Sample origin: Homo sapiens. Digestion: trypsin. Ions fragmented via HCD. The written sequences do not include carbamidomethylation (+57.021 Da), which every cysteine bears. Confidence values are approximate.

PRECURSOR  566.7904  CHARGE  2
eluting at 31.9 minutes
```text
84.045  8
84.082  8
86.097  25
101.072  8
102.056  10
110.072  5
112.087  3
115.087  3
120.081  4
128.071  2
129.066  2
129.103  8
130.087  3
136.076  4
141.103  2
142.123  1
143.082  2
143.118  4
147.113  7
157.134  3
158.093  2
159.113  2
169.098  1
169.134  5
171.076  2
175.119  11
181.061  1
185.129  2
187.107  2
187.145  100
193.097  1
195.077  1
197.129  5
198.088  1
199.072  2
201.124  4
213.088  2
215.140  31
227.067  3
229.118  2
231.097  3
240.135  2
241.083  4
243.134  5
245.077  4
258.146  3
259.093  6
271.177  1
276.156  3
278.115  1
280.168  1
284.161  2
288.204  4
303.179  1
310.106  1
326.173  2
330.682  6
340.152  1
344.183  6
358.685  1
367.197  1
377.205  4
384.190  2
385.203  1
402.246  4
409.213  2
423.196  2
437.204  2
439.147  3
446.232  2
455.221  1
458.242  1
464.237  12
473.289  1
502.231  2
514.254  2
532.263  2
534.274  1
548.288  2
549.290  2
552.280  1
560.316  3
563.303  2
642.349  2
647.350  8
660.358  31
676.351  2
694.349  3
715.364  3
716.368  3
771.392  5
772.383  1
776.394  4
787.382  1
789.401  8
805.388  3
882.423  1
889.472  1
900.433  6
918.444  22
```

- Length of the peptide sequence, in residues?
  Number of residues: 10.

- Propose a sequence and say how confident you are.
  TLEEPVSTEK, 99%

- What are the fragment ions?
  84.045,imm(E-H2O)
84.082,imm(K-NH3)
86.097,imm(L/I)
102.056,imm(E)
129.103,y1-H2O
130.087,y1-NH3
147.113,y1
159.113,VS-CO internal
169.098,VS-H2O internal
187.107,VS internal
187.145,a2
197.129,b2-H2O
213.088,TE-H2O internal
215.140,b2
231.097,TE internal
241.083,EE-H2O internal
243.134,LE internal
258.146,y2-H2O
259.093,EE internal
276.156,y2
284.161,PVS internal
326.173,b3-H2O
330.682,y6(2+)
344.183,b3
377.205,y3
464.237,y4
514.254,PVSTE internal
563.303,y5
642.349,y6-H2O
660.358,y6
771.392,y7-H2O
789.401,y7
900.433,y8-H2O
918.444,y8
Further peaks fit a co-eluting peptide: EDLESSGLQR, 2+, precursor 567.27. Ions: y1 175.119, b2 245.077, y2 303.179, y5 560.316, y6 647.350, y7 776.394, y8 889.472